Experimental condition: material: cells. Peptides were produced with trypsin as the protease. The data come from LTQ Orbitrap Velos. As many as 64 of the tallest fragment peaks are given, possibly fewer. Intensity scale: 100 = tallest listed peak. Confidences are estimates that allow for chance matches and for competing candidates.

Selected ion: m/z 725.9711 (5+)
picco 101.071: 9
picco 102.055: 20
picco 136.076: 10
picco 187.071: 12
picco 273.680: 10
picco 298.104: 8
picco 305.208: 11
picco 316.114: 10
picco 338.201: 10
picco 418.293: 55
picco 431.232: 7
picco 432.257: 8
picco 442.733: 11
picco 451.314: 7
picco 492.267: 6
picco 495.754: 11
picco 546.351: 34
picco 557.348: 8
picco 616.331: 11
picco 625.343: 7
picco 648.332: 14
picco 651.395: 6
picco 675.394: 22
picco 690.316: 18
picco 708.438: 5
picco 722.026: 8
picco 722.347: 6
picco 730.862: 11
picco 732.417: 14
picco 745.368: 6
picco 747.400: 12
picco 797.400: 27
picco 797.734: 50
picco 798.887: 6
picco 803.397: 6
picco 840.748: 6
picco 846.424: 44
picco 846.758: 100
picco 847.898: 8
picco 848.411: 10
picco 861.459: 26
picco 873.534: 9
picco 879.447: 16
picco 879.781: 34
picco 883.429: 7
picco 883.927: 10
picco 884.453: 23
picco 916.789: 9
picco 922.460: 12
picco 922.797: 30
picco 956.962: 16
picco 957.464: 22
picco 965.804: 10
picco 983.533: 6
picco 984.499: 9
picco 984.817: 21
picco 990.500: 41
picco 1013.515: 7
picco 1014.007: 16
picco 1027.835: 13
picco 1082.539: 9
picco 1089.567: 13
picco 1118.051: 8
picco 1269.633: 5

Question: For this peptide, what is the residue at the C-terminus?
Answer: Arginine, i.e. R.

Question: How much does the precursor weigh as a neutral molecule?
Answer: That works out to 3624.819 Da: (m/z − 1.00728) × 5.

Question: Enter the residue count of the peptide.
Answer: It contains 30 residues.

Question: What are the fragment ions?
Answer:
y23³⁺ isotope: 846.758
b1: 418.293
y22³⁺ isotope: 797.734
y23³⁺: 846.424
b6: 990.500
b2: 546.351
y24³⁺ isotope: 879.781
y25³⁺ isotope: 922.797
y22³⁺: 797.400
b5: 861.459
y8: 884.453
b3: 675.394
y17²⁺ isotope: 957.464
E immonium: 102.055
y24³⁺: 879.447
y17²⁺: 956.962
y6: 648.332
b4: 732.417
b7: 1089.567
y7: 747.400
y25³⁺: 922.460
int(EG): 187.071
y13²⁺: 730.862
y8²⁺: 442.733
y11²⁺: 616.331
y16²⁺ isotope: 883.927
int(EGE): 316.114
y27³⁺: 984.499
Q immonium: 101.071
y4: 432.257
y15²⁺: 847.898
int(EGE-H2O): 298.104
y16²⁺: 883.429
y18²⁺: 1013.515
y13-NH3²⁺: 722.347
y9: 983.533
y20³⁺: 745.368
y9²⁺: 492.267

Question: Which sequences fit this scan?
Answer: [+304.2054]-LQEGEEVFGVAHLFASFNDTFVHVTDLSGR 0.99

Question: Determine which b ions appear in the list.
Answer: b1, b2, b3, b4, b5, b6 and b7.

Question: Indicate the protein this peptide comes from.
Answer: 40S ribosomal protein S14 (PHATRDRAFT_50886, B7FXK9), residues 15 to 44.

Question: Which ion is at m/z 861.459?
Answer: Ion: b5. m/z: 861.459. Corresponds to the first 5 residues (LQEGE), charge 1+.